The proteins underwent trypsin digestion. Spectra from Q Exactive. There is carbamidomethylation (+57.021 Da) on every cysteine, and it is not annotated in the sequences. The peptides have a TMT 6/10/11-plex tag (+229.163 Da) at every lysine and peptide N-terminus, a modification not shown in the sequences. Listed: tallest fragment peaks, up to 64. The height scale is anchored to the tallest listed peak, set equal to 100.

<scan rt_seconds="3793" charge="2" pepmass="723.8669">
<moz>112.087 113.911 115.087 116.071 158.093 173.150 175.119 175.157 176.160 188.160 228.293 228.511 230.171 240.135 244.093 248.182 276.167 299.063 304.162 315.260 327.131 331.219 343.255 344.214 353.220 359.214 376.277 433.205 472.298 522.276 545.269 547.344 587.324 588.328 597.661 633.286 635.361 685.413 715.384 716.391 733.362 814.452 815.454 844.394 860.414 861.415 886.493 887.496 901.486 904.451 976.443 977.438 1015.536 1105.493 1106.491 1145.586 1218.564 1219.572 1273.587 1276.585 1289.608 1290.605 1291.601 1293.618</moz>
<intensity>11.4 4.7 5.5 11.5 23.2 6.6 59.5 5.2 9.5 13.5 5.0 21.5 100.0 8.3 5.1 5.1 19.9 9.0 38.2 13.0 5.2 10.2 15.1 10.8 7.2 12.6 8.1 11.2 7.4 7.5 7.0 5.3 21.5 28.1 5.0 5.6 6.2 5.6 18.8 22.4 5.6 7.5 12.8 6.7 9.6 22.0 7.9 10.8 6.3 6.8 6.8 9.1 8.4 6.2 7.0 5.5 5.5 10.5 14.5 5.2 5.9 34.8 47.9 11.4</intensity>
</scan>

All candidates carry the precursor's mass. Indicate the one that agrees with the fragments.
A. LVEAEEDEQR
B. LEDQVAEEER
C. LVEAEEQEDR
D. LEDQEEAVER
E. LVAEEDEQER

B, i.e. LEDQVAEEER. Matched ions (b and y): 2 for A, 10 for B, 2 for C, 7 for D and 3 for E.

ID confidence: very high
Fragment assignments:
- 175.119: y1+
- 304.162: y2+
- 433.205: y3+
- 633.286: y5+
- 860.414: y7+
- 343.255: b1+
- 472.298: b2+
- 587.324: b3+
- 715.384: b4+
- 814.452: b5+
- 158.093: y1-NH3+
- 315.260: a1+
- 112.087: Imm-R-NH3
- 230.171: tag ion